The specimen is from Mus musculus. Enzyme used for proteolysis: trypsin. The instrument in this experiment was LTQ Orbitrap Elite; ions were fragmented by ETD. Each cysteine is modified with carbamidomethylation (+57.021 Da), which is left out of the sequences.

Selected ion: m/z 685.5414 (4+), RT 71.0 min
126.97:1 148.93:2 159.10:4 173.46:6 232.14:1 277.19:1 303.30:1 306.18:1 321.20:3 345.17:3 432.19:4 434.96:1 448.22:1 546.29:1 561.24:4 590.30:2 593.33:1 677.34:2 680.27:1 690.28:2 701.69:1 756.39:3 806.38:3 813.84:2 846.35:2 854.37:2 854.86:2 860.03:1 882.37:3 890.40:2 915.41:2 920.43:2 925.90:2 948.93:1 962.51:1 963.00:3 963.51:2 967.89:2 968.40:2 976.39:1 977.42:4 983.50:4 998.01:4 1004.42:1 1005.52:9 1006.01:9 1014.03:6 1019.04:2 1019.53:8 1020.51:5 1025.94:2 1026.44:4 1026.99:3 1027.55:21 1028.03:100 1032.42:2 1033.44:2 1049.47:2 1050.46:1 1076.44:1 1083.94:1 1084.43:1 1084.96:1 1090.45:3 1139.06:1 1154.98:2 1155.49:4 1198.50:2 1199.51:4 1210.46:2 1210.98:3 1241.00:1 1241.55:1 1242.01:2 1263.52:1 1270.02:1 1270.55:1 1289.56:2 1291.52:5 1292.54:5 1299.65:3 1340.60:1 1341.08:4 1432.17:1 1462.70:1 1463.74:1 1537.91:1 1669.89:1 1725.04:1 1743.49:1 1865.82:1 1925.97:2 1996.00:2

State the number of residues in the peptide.
Residue count: 24.

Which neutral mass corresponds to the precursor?
Applying (m/z − 1.00728) × 4 yields 2738.136 Da.

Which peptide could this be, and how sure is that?
FRDPGSENEFADDEHSTVEESEGR
Match confidence: high, 99%

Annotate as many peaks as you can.
c23++	1291.52
z9+	977.42
z4+	432.19
z5+	561.24
c20++ iso1	1155.49
c18++ iso1	1026.44
z1+	159.10
c2+	321.20
c15++	882.37
c19++	1090.45
c7+	806.38
z3+	345.17
c8+	920.43
z17++ iso1	968.40
z15++	846.35
c20++	1154.98
c18++	1025.94
c16++	925.90
z6+	690.28
c6+	677.34
z18++	1032.42
c9+	1049.47
c5+	590.30
z8+	890.40
c21++	1198.50
z17++	967.89
c14++	813.84
c17++	976.39
y2+	232.14
y4+	448.22

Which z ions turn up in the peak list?
z1, z3, z4, z5, z6, z8, z9, z15, z17 and z18.

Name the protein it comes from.
Sodium channel protein type 8 subunit alpha (Scn8a, Q9WTU3), residues 574 to 597.